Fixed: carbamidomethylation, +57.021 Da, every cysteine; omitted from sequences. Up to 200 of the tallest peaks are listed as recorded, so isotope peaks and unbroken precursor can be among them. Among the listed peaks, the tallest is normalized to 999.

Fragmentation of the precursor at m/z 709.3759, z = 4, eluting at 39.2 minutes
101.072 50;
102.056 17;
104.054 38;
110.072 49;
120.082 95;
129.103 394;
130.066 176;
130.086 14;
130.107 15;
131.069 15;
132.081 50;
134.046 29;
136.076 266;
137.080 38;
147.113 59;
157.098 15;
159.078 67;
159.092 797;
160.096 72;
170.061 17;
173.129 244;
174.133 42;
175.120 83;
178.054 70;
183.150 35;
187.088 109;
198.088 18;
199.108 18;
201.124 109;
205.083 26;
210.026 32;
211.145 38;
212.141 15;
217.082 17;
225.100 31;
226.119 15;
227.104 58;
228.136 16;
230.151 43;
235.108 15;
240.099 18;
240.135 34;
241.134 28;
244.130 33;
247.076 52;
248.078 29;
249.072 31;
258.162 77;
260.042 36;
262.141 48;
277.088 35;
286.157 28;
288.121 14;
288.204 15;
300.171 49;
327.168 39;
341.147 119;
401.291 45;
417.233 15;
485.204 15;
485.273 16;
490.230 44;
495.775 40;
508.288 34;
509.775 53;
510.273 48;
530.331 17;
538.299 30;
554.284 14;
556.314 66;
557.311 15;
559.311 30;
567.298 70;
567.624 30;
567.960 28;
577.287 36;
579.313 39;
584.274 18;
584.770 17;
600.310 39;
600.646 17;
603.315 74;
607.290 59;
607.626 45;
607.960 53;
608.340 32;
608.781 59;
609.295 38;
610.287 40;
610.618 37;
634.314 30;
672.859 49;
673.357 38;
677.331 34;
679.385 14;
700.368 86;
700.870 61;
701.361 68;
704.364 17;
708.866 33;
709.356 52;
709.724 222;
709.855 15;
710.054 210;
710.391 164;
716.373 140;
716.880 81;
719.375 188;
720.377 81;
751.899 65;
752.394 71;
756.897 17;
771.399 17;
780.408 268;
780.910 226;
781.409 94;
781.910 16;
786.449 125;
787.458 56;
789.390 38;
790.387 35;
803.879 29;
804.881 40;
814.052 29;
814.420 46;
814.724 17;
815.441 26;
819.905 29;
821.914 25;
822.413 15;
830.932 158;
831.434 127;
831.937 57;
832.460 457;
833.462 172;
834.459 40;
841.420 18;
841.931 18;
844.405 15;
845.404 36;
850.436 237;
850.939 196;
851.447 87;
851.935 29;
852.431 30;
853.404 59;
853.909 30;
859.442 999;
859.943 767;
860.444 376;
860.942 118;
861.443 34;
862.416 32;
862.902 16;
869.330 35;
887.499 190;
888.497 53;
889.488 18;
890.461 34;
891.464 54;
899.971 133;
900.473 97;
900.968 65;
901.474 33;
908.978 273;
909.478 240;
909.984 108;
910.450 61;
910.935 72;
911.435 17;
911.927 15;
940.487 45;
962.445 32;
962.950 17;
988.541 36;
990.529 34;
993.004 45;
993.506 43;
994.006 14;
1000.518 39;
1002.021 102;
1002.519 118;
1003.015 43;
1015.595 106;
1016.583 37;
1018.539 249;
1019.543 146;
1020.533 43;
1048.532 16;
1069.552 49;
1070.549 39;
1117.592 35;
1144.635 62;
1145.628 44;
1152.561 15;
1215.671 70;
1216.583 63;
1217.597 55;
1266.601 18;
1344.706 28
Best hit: KTPSAAYLWVGTGASEAEKTGAQELLR [0.99]
Modified residues: none
Formula: C125H200N34O41
Calculated monoisotopic mass: 2833.4610 Da
Intensity explained: 67%
Bonds covered: 21 of 26
Organism: Homo sapiens
Neutral mass: 2833.474 Da
Order not fixed by the main ion series: K1-T2, P3-A5, G21-Q23
Ion assignments:
| m/z | ion |
|---|---|
| 175.120 | y1 |
| 288.204 | y2 |
| 401.291 | y3 |
| 530.331 | y4 |
| 786.449 | y7 |
| 887.499 | y8 |
| 1015.595 | y9 |
| 1144.635 | y10 |
| 1215.671 | y11 |
| 608.340 | y11++ |
| 1344.706 | y12 |
| 672.859 | y12++ |
| 716.373 | y13++ |
| 751.899 | y14++ |
| 780.408 | y15++ |
| 830.932 | y16++ |
| 859.442 | y17++ |
| 908.978 | y18++ |
| 1002.021 | y19++ |
| 230.151 | b2 |
| 485.273 | b5 |
| 556.314 | b6 |
| 719.375 | b7 |
| 832.460 | b8 |
| 1018.539 | b9 |
| 509.775 | b9++ |
| 559.311 | b10++ |
| 910.450 | b18++ |
| 771.399 | y15-H2O++ |
| 850.436 | y17-H2O++ |
| 899.971 | y18-H2O++ |
| 993.004 | y19-H2O++ |
| 212.141 | b2-H2O |
| 199.108 | b4-NH3++ |
| 538.299 | b6-H2O |
| 701.361 | b7-H2O |
| 129.103 | VG-CO internal |
| 157.098 | VG internal |
| 159.078 | SA internal |
| 217.082 | SE internal |
| 235.108 | AY internal |
| 258.162 | WV-CO internal |
| 286.157 | WV internal |
| 288.121 | ASE internal |
| 300.171 | LW internal |
| 327.168 | PSAA internal |
| 490.230 | PSAAY internal |
| 603.315 | PSAAYL internal |
| 101.072 | Imm-Q |
| 102.056 | Imm-E |
| 136.076 | Imm-Y |
| 159.092 | Imm-W |
| 130.107 | VG-CO internal 13C |
| 137.080 | Imm-Y 13C |
| 160.096 | Imm-W 13C |
| 510.273 | b9++ 13C |
| 673.357 | y12++ 13C |
| 716.880 | y13++ 13C |
| 720.377 | b7 13C |
| 752.394 | y14++ 13C |
| 780.910 | y15++ 13C |
| 781.409 | y15++ 13C2 |
| 781.910 | y15++ 13C3 |
| 787.458 | y7 13C |
| 831.434 | y16++ 13C |
| 831.937 | y16++ 13C2 |
| 833.462 | b8 13C |
| 834.459 | b8 13C2 |
| 850.939 | y17-H2O++ 13C |
| 851.447 | y17-H2O++ 13C2 |
| 859.943 | y17++ 13C |
| 860.444 | y17++ 13C2 |
| 860.942 | y17++ 13C3 |
| 888.497 | y8 13C |
| 900.473 | y18-H2O++ 13C |
| 900.968 | y18-H2O++ 13C2 |
| 901.474 | y18-H2O++ 13C3 |
| 909.478 | y18++ 13C |
| 909.984 | y18++ 13C2 |
| 993.506 | y19-H2O++ 13C |
| 994.006 | y19-H2O++ 13C2 |
| 1002.519 | y19++ 13C |
| 1003.015 | y19++ 13C2 |
| 1019.543 | b9 13C |

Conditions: The sample analysed here came from Homo sapiens. Sample conditions: strain: HUVEC; material: endothelial cell lysate immunoprecipitate; treatment: VEGF; time: 10 min; extract: control IP (mouse IgG); method: nanoLC-MS/MS Q Exactive, label-free DDA. Fragmentation mode: HCD.